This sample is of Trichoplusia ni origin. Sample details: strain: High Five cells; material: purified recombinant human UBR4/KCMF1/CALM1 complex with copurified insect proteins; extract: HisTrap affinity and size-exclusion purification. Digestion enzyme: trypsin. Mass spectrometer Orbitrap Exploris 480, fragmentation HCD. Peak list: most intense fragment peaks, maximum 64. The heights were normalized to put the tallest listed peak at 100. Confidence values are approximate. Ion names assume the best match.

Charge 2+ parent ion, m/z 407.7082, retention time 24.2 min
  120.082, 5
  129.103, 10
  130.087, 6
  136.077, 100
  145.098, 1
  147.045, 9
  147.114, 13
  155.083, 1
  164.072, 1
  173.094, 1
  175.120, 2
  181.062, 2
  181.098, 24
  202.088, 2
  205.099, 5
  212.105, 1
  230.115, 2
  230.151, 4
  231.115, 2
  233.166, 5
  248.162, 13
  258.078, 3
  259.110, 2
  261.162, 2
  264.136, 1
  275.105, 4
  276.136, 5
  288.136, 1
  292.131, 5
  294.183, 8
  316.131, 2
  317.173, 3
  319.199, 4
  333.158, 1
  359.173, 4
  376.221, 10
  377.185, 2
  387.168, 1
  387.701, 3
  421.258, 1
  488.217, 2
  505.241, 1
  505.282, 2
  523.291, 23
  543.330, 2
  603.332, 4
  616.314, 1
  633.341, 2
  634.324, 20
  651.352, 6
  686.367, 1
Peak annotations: 120.082: imm. F, 129.103: y1-H2O, 130.087: y1-NH3, 136.077: imm. Y, 145.098: internal AT-CO, 147.114: y1, 155.083: internal AT-H2O, 173.094: internal AT, 205.099: internal FG, 212.105: internal GAT-H2O, 230.115: internal GAT, 230.151: y2-H2O, 248.162: y2, 264.136: a2, 275.105: b2-NH3, 276.136: internal QF, 292.131: b2, 317.173: y6-H2O^2, 319.199: y3, 333.158: internal QFG, 376.221: y4, 377.185: internal FGAT, 505.282: y5-H2O, 523.291: y5, 633.341: y6-H2O, 634.324: y6-NH3, 651.352: y6
Peptide candidates: {"YQFGATK": 0.99}
Modified residues: none | Molecular formula: C38H55N9O11 | Theoretical neutral mass: 813.4021 Da | Bond coverage: 6 of 6 | Observed mass: 813.402 Da | Order not shown by the fragments: none